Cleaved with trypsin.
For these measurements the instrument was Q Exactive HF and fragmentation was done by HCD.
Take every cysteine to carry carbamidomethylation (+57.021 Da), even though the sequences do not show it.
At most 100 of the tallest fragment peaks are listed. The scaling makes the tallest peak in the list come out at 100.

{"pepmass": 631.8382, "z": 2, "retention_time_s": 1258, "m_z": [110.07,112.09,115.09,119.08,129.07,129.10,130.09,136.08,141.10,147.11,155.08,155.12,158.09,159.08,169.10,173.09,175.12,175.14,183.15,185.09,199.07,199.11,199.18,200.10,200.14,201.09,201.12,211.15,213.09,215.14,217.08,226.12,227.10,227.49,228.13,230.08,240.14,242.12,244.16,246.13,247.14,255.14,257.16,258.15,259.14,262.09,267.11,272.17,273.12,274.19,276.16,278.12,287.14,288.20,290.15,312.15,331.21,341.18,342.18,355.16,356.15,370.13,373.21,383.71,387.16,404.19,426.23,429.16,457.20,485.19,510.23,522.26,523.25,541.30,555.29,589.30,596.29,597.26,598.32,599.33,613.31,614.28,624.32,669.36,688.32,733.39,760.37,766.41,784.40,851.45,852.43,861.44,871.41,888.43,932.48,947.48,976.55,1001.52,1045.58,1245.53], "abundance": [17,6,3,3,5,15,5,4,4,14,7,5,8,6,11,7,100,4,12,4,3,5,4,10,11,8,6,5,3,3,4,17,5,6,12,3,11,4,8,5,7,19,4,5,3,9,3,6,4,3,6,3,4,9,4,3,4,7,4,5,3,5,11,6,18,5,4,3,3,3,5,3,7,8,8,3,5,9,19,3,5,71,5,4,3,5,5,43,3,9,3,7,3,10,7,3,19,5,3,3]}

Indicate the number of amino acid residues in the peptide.
13 residues long.

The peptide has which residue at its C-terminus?
That is lysine (K).

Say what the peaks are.
766.41 is y7, 976.55 is y9, 598.32 is y5, 129.10 is y1-H2O, 147.11 is y1, 373.21 is y3, 200.10 is b3, 244.16 is y2, 383.71 is y7^2+, 1001.52 is b11-H2O, 129.07 is b2, 130.09 is y1-NH3, 669.36 is y6, 287.14 is b4, 1045.58 is y10-H2O, 259.14 is a4

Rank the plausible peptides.
GAASPLPAPQEPK
Assignment confidence: 0.99

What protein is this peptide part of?
Protein disulfide-isomerase TMX3 (TMX3, A0AAF6DLF6), residues 441 to 453.

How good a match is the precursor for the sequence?
The theoretical m/z is 631.8406, which gives an error of -3.8 ppm.

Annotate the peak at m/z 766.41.
The signal at m/z 766.41 corresponds to y7, namely the last 7 residues (PAPQEPK), charge 1+.

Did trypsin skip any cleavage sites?
No missed sites.